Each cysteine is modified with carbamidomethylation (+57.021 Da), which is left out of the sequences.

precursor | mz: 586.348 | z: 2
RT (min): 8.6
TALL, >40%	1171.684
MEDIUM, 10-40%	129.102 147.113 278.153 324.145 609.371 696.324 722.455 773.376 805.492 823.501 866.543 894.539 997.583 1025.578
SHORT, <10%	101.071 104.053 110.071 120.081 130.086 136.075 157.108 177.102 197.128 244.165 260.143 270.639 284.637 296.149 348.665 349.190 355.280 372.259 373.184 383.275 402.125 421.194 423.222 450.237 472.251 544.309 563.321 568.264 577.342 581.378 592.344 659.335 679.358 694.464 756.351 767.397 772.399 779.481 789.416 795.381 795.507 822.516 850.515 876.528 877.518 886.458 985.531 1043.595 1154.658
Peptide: RIIPEITAMK
Estimated probability: 0.99
Close rivals: none
Mods: none | Molecular formula: C52H94N14O14S | Bond coverage: 6 of 9 | Observed mass: 1170.681 Da
Fragment matches: 147.113: y1, 278.153: y2, 349.190: y3, 450.237: y4, 563.321: y5, 789.416: y7, 383.275: b3, 609.371: b5, 722.455: b6, 823.501: b7, 894.539: b8, 1025.578: b9, 129.102: y1-H2O, 130.086: y1-NH3, 260.143: y2-H2O, 592.344: b5-NH3, 805.492: b7-H2O, 876.528: b8-H2O, 877.518: b8-NH3, 355.280: a3, 581.378: a5, 694.464: a6, 795.507: a7, 866.543: a8, 997.583: a9, 577.342: precursor-H2O^2, 1171.684: precursor, 104.053: immonium M

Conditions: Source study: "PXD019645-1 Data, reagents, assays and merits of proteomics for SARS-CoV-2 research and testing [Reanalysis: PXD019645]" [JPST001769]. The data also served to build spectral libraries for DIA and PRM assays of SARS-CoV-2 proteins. The digest was prepared with trypsin. These spectra were measured on Orbitrap Fusion Lumos.